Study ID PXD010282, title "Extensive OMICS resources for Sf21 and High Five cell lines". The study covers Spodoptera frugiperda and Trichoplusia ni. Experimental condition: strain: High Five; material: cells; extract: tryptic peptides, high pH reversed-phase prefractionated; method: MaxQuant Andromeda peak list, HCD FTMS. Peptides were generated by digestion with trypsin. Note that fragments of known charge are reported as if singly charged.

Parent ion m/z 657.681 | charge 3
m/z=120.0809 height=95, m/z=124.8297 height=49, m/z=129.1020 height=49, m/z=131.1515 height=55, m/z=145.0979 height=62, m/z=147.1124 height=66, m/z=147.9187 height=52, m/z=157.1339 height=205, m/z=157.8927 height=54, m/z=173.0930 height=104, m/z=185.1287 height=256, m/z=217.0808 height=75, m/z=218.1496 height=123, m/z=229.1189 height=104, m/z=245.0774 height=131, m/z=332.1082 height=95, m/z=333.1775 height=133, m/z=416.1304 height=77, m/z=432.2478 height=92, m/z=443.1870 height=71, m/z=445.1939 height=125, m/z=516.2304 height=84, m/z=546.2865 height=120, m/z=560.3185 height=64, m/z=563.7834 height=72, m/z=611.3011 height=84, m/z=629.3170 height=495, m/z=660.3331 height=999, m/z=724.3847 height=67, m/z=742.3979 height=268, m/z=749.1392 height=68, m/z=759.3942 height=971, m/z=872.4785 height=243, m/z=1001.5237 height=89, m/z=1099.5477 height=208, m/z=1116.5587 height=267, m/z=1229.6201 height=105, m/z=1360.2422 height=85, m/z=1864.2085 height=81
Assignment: IAITDDILDELVNNVDAK (confidence 0.99)
Modified residues: none
Chemical formula: C85H143N21O32
Cleavages seen: 13 of 17
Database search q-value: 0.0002
Stretches of unproven order: I1-A2, I3-D6
Peak identities:
y1-H2O 129.1020
y1 147.1124
a2 157.1339
b2 185.1287
internal-TD 217.0808
y2 218.1496
internal-DI 229.1189
internal-DE 245.0774
internal-TDD 332.1082
y3 333.1775
y4 432.2478
internal-NNVD 443.1870
internal-ITDD 445.1939
y5 546.2865
b6-H2O 611.3011
b6 629.3170
y6 660.3331
b7-H2O 724.3847
b7 742.3979
y7 759.3942
y8 872.4785
y9 1001.5237
b10 1099.5477
y10 1116.5587
y11 1229.6201